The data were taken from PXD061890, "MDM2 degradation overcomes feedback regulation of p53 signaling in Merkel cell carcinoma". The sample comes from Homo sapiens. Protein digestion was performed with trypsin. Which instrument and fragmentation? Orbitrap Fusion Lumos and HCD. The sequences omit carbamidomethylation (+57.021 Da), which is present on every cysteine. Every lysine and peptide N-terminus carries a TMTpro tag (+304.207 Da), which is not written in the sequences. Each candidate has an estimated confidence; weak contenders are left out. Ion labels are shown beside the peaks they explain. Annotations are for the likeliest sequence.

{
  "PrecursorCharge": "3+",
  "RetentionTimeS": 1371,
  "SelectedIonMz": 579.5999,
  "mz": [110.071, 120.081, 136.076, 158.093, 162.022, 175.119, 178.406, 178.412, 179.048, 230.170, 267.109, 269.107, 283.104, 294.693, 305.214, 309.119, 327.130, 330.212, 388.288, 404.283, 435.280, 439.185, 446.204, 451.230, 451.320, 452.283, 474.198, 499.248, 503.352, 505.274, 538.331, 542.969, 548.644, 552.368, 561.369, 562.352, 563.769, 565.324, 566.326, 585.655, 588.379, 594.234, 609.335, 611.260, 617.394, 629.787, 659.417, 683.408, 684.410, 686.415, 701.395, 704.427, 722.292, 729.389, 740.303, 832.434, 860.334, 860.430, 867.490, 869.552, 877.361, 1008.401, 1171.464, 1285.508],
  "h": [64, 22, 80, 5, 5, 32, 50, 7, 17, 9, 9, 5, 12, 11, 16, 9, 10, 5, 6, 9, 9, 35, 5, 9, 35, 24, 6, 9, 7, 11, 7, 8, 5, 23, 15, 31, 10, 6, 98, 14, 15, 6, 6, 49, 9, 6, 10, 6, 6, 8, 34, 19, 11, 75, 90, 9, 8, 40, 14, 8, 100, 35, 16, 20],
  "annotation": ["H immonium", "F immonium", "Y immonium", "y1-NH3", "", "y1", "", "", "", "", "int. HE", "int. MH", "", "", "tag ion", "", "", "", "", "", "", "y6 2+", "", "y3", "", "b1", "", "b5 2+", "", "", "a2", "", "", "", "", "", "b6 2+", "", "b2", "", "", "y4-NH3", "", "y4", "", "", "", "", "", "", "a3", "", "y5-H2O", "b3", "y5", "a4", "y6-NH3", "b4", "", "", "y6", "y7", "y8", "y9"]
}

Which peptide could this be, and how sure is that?
1. FNYMHECFER (99%)

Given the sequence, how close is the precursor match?
The calculated m/z is 579.5997, so the error is +0.4 ppm.